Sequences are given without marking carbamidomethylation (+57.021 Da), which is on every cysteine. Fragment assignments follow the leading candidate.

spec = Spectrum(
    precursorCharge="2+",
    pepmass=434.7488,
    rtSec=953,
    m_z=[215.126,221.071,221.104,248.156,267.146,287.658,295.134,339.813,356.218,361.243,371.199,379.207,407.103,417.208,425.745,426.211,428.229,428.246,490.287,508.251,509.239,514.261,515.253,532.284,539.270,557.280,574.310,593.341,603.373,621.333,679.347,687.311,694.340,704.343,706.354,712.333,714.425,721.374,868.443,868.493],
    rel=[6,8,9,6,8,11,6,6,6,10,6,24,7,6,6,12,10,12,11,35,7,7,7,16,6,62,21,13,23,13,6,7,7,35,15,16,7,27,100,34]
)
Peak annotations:
ion	m/z
y2	248.16
y3	361.24
y4	490.29
y5	603.37
b3	379.21
b4	508.25
b5	621.33
a5	593.34
prec-H2O^2	425.75
internal-IQ(deam)I	356.22
Sequence: HQIQ(deam)ITK [probable]
Modified residues: deamidation on Q4
Calculated mass: 867.4814 Da
Precursor mass error: +1.9 ppm
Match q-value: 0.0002
Protein's organism: Caulobacter vibrioides

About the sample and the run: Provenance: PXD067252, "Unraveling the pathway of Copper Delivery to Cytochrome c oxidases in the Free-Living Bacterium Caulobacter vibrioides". The sample material stems from Caulobacter vibrioides NA1000. Experimental condition: strain: NA1000; material: whole cells. Proteins were cut into peptides with trypsin. For these measurements the instrument was timsTOF Pro.